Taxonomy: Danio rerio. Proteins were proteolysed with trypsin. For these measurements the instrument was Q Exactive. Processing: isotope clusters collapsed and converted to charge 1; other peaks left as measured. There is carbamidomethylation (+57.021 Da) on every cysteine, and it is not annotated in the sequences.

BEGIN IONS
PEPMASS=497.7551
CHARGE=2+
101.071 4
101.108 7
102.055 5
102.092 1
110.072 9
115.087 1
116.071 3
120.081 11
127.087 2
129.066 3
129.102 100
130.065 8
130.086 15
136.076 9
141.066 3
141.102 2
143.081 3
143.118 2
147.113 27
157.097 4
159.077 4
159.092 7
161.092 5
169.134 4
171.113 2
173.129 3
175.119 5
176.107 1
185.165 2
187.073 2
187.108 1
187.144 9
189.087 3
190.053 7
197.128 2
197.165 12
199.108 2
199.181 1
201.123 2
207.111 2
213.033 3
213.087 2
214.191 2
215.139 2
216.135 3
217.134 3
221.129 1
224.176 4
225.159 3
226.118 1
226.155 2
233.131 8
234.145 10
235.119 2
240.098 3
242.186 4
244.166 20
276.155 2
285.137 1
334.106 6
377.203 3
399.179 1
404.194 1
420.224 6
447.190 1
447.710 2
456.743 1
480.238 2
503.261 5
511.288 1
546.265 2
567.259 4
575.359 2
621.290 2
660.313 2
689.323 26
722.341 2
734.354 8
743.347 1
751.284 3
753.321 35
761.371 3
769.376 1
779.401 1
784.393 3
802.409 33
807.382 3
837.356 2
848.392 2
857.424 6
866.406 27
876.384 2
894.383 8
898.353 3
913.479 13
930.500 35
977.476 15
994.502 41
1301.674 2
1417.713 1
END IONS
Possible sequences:
- KLGEM(+15.99)WSK, 99%
Modified residues: oxidation on M5
Error: +0.3 ppm
Intensity explained: 55%
Bond coverage: 6 of 7
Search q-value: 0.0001
From protein: High mobility group protein B2 (hmgb2a, A0A8M1N808)
Protein's organism: Danio rerio
Measured neutral mass: 993.496 Da
Assigned peaks:
129.102	y1-H2O
994.502	precursor
753.321	y6
802.409	y7-CH4SO
866.406	y7
147.113	y1
689.323	y6-CH4SO
130.086	y1-NH3
234.145	y2
101.108	a1
159.092	W immonium
420.224	y3
334.106	int. GEM(+15.99)
102.055	E immonium
503.261	y4-CH4SO
224.176	b2-H2O
242.186	b2
567.259	y4
784.393	b7-CH4SO
216.135	y2-H2O
761.371	b6
225.159	b2-NH3
848.392	b7
214.191	a2
743.347	b6-H2O
447.190	int. LGEM(+15.99)
511.288	b5-CH4SO